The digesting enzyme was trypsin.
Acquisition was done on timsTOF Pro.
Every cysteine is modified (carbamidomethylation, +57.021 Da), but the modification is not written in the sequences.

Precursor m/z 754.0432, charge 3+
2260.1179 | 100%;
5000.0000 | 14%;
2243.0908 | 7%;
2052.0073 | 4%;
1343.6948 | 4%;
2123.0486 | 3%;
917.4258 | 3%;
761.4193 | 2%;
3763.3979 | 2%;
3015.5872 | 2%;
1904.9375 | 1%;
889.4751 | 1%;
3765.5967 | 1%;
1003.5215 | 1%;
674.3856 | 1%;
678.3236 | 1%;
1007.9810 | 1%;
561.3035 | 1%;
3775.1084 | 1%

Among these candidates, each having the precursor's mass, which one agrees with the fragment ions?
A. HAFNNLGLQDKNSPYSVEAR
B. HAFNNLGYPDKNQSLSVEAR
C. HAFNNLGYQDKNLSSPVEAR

B, peptide HAFNNLGYPDKNQSLSVEAR. Looking at matched b and y ions, we get 5 for A, 11 for B and 6 for C.

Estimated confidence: 99%
Fragment annotation: 561.30 [y_5], 674.39 [y_6], 761.42 [y_7], 889.48 [y_8], 1003.52 [y_9], 1343.69 [y_12], 1904.94 [y_17], 2052.01 [y_18], 2123.05 [y_19], 917.43 [b_8], 1007.98 [b_18 2+], 2260.12 [precursor]